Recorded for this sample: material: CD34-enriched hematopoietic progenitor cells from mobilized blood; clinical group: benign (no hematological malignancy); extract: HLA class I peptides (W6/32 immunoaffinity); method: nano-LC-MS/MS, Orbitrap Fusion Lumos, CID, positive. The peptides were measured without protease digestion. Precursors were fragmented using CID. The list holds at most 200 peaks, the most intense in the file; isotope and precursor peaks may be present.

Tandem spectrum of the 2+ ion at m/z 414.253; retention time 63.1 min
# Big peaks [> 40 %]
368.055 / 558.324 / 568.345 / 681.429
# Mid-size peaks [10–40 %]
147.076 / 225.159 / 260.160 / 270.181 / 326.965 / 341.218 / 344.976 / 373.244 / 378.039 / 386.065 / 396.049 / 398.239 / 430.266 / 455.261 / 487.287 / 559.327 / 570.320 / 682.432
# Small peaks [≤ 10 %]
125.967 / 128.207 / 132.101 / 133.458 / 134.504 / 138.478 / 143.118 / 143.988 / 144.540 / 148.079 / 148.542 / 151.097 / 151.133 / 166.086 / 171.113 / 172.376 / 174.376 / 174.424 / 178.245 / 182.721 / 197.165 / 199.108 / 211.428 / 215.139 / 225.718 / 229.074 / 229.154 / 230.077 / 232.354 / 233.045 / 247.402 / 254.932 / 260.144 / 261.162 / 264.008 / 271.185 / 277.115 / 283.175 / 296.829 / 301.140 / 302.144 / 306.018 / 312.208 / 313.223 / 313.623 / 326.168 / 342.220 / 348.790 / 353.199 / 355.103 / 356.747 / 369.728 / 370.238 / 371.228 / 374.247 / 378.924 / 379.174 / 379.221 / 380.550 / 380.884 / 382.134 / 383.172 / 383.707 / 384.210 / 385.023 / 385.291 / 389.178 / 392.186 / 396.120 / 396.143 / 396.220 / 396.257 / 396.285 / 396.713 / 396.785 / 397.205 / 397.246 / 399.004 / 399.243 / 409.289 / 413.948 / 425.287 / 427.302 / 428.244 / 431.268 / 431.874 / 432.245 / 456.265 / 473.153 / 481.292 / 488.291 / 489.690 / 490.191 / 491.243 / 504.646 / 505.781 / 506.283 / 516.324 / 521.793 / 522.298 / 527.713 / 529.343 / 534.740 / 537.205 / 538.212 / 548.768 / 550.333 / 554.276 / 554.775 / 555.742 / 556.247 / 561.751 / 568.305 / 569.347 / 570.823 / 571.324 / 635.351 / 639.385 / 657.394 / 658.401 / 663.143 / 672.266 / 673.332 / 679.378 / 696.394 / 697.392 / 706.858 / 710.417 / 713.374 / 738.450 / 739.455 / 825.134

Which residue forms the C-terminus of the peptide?
Alanine, A.

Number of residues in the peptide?
Residues: 10.

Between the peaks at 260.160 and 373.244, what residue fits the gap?
Difference 113.084, in line with leucine or isoleucine (L/I) (residue mass 113.084).

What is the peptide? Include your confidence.
GLVAGGIIGA
Chance of being right: 0.99
Lower-ranked matches: none

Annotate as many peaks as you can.
y2 at 147.076; y3 at 260.160; y4 at 373.244; y5 at 430.266; y6 at 487.287; y7 at 558.324; y8 at 657.394; b2 at 171.113; b3 at 270.181; b4 at 341.218; b5 at 398.239; b6 at 455.261; b7 at 568.345; b8 at 681.429; b9 at 738.450; b7-H2O at 550.333; a2 at 143.118; a4 at 313.223; y2 M+1 at 148.079; y3 M+1 at 261.162; b3 M+1 at 271.185; b4 M+1 at 342.220; y4 M+1 at 374.247; b5 M+1 at 399.243; y5 M+1 at 431.268; b6 M+1 at 456.265; y6 M+1 at 488.291; y7 M+1 at 559.327; b7 M+1 at 569.347; y8 M+1 at 658.401; b8 M+1 at 682.432; b9 M+1 at 739.455

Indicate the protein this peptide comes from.
Complex I assembly factor TIMMDC1, mitochondrial (TIMMDC1, Q9NPL8), residues 187 to 196.

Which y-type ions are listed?
y2, y3, y4, y5, y6, y7 and y8.